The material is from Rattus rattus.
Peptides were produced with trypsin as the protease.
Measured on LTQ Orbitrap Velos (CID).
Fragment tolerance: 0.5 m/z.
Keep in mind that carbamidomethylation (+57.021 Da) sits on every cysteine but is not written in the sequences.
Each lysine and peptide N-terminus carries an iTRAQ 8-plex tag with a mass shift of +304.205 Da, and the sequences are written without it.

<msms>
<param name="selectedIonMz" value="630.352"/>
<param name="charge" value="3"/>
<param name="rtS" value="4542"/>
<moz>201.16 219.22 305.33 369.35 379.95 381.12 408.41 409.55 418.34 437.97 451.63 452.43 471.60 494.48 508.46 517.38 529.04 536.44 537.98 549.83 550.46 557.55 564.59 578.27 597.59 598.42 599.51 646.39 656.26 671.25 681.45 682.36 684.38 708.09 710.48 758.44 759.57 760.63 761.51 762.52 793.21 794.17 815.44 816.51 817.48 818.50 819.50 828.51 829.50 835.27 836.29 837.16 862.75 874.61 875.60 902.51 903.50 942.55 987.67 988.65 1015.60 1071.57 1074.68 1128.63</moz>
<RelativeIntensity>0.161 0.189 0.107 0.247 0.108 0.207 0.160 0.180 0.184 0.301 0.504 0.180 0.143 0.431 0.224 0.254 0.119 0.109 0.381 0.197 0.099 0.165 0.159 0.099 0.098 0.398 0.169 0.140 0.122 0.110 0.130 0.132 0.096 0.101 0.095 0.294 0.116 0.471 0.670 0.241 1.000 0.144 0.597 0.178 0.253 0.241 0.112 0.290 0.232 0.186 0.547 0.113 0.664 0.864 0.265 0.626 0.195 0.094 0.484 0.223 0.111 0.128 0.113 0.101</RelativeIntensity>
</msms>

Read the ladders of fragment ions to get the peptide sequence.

Precursor m/z = 630.352, charge = 3+, neutral mass = 1888.034 Da.

y series (read from the C-terminus; start 19.018, water plus a proton):
y2 598.42: +579.40 = tentatively F + K(+304.21), or K(+304.21) + M(+15.99), order unknown
y3 758.44: +160.02 = C(+57.02)
y4 815.44: +57.00 = G
y5 902.51: +87.07 = S
y6 1015.60: +113.09 = L/I
y7 1128.63: +113.03 = L/I
From the last y ion to the intact peptide (MH+): 760.41 = an open gap

b ions in order from the N-terminus, measured from a proton (1.007):
b1 418.34: +417.33 = L/I with the terminal +304.21
b2 517.38: +99.04 = V
b4 761.51: +244.13 = tentatively D + E, or F + P, or L/I + M, or M(+15.99) + P, order unknown
b5 874.61: +113.10 = L/I
b6 987.67: +113.06 = L/I
b7 1074.68: +87.01 = S

That gives LV[gap 244.13]LLSGC[gap 579.40]; these steps do not settle the rest. Each L may be isoleucine.

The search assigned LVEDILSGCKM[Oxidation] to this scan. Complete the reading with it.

ED weighs 244.070, for the gap of 244.13.
K[iTRAQ8plex]M[Oxidation] weighs 579.336, for the gap of 579.40.
Calculated mass 1888.026 Da; observed 1888.034 Da.

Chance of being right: 90%
Peak identities: 379.95 is y3^2; 408.41 is y4^2; 418.34 is b1; 437.97 is b5^2; 451.63 is y5^2; 494.48 is b6^2; 508.46 is y6^2; 517.38 is b2; 529.04 is b7-H2O^2; 537.98 is b7^2; 557.55 is b8-H2O^2; 598.42 is y2; 599.51 is y2 M+1; 646.39 is b3 or b9^2; 758.44 is y3; 759.57 is y3 M+1; 761.51 is b4; 762.52 is b4 M+1; 815.44 is y4; 816.51 is y4 M+1; 862.75 is b10^2; 874.61 is b5; 875.60 is b5 M+1; 902.51 is y5; 903.50 is y5 M+1; 987.67 is b6; 988.65 is b6 M+1; 1015.60 is y6; 1074.68 is b7; 1128.63 is y7